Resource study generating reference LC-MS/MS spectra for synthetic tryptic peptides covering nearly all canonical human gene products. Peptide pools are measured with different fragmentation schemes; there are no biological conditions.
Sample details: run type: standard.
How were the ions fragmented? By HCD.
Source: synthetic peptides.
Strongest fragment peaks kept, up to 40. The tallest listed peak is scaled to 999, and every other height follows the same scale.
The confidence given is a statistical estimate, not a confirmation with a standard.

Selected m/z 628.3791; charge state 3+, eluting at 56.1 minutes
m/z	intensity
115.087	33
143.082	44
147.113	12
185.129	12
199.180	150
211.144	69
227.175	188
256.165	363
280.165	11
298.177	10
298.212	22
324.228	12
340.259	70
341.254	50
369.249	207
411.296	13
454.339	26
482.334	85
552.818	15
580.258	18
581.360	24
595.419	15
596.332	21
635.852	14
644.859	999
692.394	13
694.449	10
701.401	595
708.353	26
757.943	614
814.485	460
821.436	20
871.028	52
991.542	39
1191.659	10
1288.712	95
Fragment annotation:
mz,ion
147.113,y1 +K
580.258,y4 +C[Carbamidomethyl]C[Carbamidomethyl]L
708.353,y5 +K
821.436,y6 +I
991.542,y8 +GL
552.818,y9++ +L
1191.659,y10 +S
596.332,y10++
1288.712,y11 +P
644.859,y11++
701.401,y12++ +I
757.943,y13++ +I
814.485,y14++ +L
871.028,y15++ +I
143.082,b2 +AA
256.165,b3 +I
369.249,b4 +L
482.334,b5 +I
595.419,b6 +I
635.852,y11-H2O++
692.394,y12-H2O++
115.087,a2
341.254,a4
454.339,a5
185.129,int. AI
199.180,int. IL-CO
211.144,int. IP
227.175,int. IL
280.165,int. IPS-H2O
298.177,int. IPS
298.212,int. AIL
324.228,int. IIP
340.259,int. ILI
411.296,int. AILI
Top candidate: AAILIIPSLGLIKC[Carbamidomethyl]C[Carbamidomethyl]LK (prob. 99%)
Mods: carbamidomethylation on C14 and carbamidomethylation on C15
Molecular formula: C86H155N21O21S2
Intensity explained: 99%
Order taken from the database: G10-L11, C14-L16